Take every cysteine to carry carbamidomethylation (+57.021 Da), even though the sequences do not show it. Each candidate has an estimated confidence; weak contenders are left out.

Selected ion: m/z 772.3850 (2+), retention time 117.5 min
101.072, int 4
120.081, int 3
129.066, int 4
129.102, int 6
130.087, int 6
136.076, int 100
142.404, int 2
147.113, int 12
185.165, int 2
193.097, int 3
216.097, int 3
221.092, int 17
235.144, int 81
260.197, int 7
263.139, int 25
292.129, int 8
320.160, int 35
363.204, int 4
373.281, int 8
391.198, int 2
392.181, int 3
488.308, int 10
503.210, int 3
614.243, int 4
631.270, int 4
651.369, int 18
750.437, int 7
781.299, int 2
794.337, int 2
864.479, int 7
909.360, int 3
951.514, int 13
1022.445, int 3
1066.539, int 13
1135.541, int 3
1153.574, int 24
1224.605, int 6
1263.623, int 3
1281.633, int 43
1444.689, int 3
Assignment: VYGASDSNVYDLLK
Assignment confidence: near certain
Mods: none | Molecular formula: C69H106N16O24 | Calculated mass: 1542.7566 Da | Error: -0.7 ppm | Cleavages seen: 13 of 13 | Source protein: Somatotropin (GH1, P01241) | Location: 128-141
Peak labels:
101.072, int 4 "GA-CO internal"
120.081, int 3 "unknown"
129.066, int 4 "GA internal"
129.102, int 6 "y1-H2O"
130.087, int 6 "y1-NH3"
136.076, int 100 "Imm-Y"
142.404, int 2 "unknown"
147.113, int 12 "y1"
185.165, int 2 "unknown"
193.097, int 3 "YG-CO internal"
216.097, int 3 "GAS internal"
221.092, int 17 "YG internal"
235.144, int 81 "a2"
260.197, int 7 "y2"
263.139, int 25 "b2"
292.129, int 8 "YGA internal"
320.160, int 35 "b3"
363.204, int 4 "a4"
373.281, int 8 "y3"
391.198, int 2 "b4"
392.181, int 3 "YDL internal"
488.308, int 10 "y4"
503.210, int 3 "unknown"
614.243, int 4 "unknown"
631.270, int 4 "unknown"
651.369, int 18 "y5"
750.437, int 7 "y6"
781.299, int 2 "unknown"
794.337, int 2 "b8"
864.479, int 7 "y7"
909.360, int 3 "unknown"
951.514, int 13 "y8"
1022.445, int 3 "unknown"
1066.539, int 13 "y9"
1135.541, int 3 "unknown"
1153.574, int 24 "y10"
1224.605, int 6 "y11"
1263.623, int 3 "y12-H2O"
1281.633, int 43 "y12"
1444.689, int 3 "y13"

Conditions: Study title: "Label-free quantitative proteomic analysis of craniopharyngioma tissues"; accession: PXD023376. The sample derives from Homo sapiens. Experimental condition: material: tumor tissue; clinical group: adamantinomatous craniopharyngioma. Protein digestion was performed with trypsin. The instrument in this experiment was Q Exactive Plus; ions were fragmented by HCD.